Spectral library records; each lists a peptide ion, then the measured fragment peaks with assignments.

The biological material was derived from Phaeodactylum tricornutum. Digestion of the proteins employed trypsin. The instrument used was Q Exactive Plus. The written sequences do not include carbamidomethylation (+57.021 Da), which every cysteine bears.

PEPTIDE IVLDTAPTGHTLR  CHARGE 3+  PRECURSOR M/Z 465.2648
[
(69.070,3)
(70.066,21) P immonium
(72.081,61) V immonium
(74.061,6) T immonium
(84.045,3)
(84.081,7)
(86.097,100) L/I immonium
(87.056,3)
(100.112,18)
(102.055,2)
(110.071,6) H immonium
(120.081,32)
(129.102,8)
(130.086,3)
(136.075,13)
(141.102,4)
(143.118,15)
(145.097,3) internal-TA-CO
(147.112,3)
(148.075,4)
(155.081,3) internal-TA-H2O
(158.092,3) y1-NH3
(166.086,4)
(171.112,8) internal-PT-CO
(173.092,2) internal-TA
(175.118,11) y1
(185.164,36) a2
(193.097,21)
(197.128,12)
(199.071,4) internal-DT-H2O
(199.107,2) internal-PT
(201.123,4) internal-LD-CO
(213.159,10) b2
(216.097,3)
(217.082,2) internal-DT
(229.117,6) internal-LD
(234.144,3)
(244.164,5)
(255.145,3) y4-NH3(2+)
(261.159,3)
(268.166,3)
(270.108,3)
(282.216,2)
(283.220,5)
(288.202,2) y2
(306.180,6)
(311.215,4)
(312.154,5) internal-LDT-H2O
(330.164,4) internal-LDT
(391.218,10) y7(2+)
(437.295,4)
(496.251,7)
(499.333,2)
(527.328,4)
(583.332,4) y5
(596.302,6)
(611.276,5)
(631.391,5)
(684.376,4) y6
(716.400,3)
(758.344,6)
(781.428,14) y7
(801.462,6)
(829.367,2)
]
Posterior probability: 99%

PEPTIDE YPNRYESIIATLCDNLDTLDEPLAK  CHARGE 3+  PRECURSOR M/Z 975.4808
[
(201.123,15) y2-NH3
(211.143,10) internal-PL
(215.138,9) internal-TL
(216.096,5)
(218.149,24) y2
(228.133,10) internal-NL
(244.092,11)
(268.164,21)
(276.063,10) internal-CD
(282.180,13) internal-PLA
(312.154,6)
(343.159,9) internal-DNL
(390.106,15) internal-CDN
(428.285,100) y4
(455.703,9) b7(2+)
(498.249,24)
(503.185,5)
(512.248,13) b8(2+)
(531.271,6) b4
(539.320,19) y5-H2O
(554.791,9)
(557.329,19) y5
(564.293,15)
(568.788,11) b9(2+)
(604.807,5)
(645.823,17) b11-H2O(2+)
(654.826,9) b11(2+)
(672.350,27) y6
(785.443,19) y7
(823.366,16) b6
(860.423,11)
(886.487,39) y8
(887.477,12)
(893.396,9) b7-NH3
(910.398,23) b7
(973.515,11)
(983.500,5) y9-H2O
(995.493,20) a8
(1001.511,59) y9
(1005.481,9) b8-H2O
(1023.487,76) b8
(1044.540,10)
(1108.573,15) a9
(1114.600,20) y10
(1129.582,7)
(1130.576,11)
(1136.571,50) b9
(1148.620,11)
(1179.603,14)
(1207.611,36) b10
(1228.631,15) y11
(1264.634,10)
(1280.647,5)
(1290.648,27) b11-H2O
(1308.649,21) b11
(1343.668,28) y12
(1358.748,6)
(1377.709,5)
(1393.741,14) a12
(1421.727,20) b12
(1486.667,9) y13-NH3
(1503.697,33) y13
(1616.770,9) y14
(1717.799,6) y15
]
Posterior probability: 99%

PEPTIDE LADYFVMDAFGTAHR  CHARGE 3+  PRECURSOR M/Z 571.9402
[
(120.081,100) F immonium
(127.086,6)
(129.102,15)
(130.086,4)
(136.075,30) Y immonium
(143.117,8)
(147.112,6)
(155.081,8)
(155.117,4)
(157.133,27) a2
(175.118,32) y1
(177.101,4)
(183.149,17)
(185.128,18) b2
(200.139,4)
(201.123,6)
(203.120,4)
(211.143,11)
(219.148,14) internal-FV-CO
(228.134,4)
(233.164,8)
(242.186,5)
(247.074,6) internal-MD
(247.143,9) internal-FV
(251.102,22) internal-DY-CO
(261.158,4)
(268.165,5)
(279.096,20) internal-DY
(283.142,13) internal-YF-CO
(300.154,16) b3
(302.149,26)
(303.152,27)
(311.137,9) internal-YF
(312.178,4) y2
(318.111,4) internal-MDA
(350.133,10) internal-ADY
(354.739,7)
(368.229,4)
(383.214,6) y3
(385.254,22)
(426.164,13) internal-DYF
(484.261,6) y4
(498.338,19)
(510.218,13)
(524.259,5) y5-NH3
(541.282,32) y5
(553.371,6)
(583.269,12)
(611.422,11)
(623.303,5)
(688.350,21) y6
(696.353,13)
(708.472,16)
(759.386,25) y7
(765.493,14)
(825.448,4)
(874.412,30) y8
(900.442,5)
(912.567,4)
(916.527,7)
(972.529,6)
(1005.454,35) y9
(1043.556,4)
(1104.518,14) y10
]
Posterior probability: 99%

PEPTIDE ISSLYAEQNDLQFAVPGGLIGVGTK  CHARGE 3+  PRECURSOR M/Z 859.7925
[
(183.112,5) b2-H2O
(185.165,4)
(191.122,4)
(201.123,9) b2
(212.102,7) internal-PGG
(219.113,6) internal-FA
(228.134,4) internal-GGL
(233.129,6)
(235.107,4) internal-YA
(242.150,7) internal-LQ
(270.144,11) b3-H2O
(285.155,4)
(286.140,5)
(288.154,5) b3
(297.190,7)
(305.182,8) y3
(325.185,13) internal-AVPG
(347.172,4) internal-QFA
(355.235,4)
(383.228,5) b4-H2O
(401.239,4) b4
(404.249,4) y4
(438.272,9) internal-PGGLI
(447.189,4)
(449.771,25) y10(2+)
(451.218,5) internal-SSLY
(461.272,24) y5
(469.171,4)
(471.217,6) internal-QNDL
(495.295,8) internal-PGGLIG
(504.242,4) internal-DLQF
(536.306,4) a5
(558.216,5)
(564.306,7) b5
(566.364,5)
(574.355,10) y6
(594.361,9)
(617.320,5)
(617.801,4)
(635.336,7) b6
(728.321,5)
(744.463,8) y8
(745.429,7)
(752.501,4)
(764.381,5) b7
(799.362,4)
(801.481,17) y9
(880.518,4) y10-H2O
(898.536,100) y10
(946.429,4)
(947.443,4)
(973.542,6)
(974.530,5)
(997.614,10) y11
(998.598,4)
(1044.571,7)
(1069.640,5)
(1121.512,14) b10
(1215.714,4) y13
(1234.596,6) b11
(1304.691,8)
(1345.632,4) b12-NH3
(1362.656,7) b12
(1420.715,4)
]
Posterior probability: 99%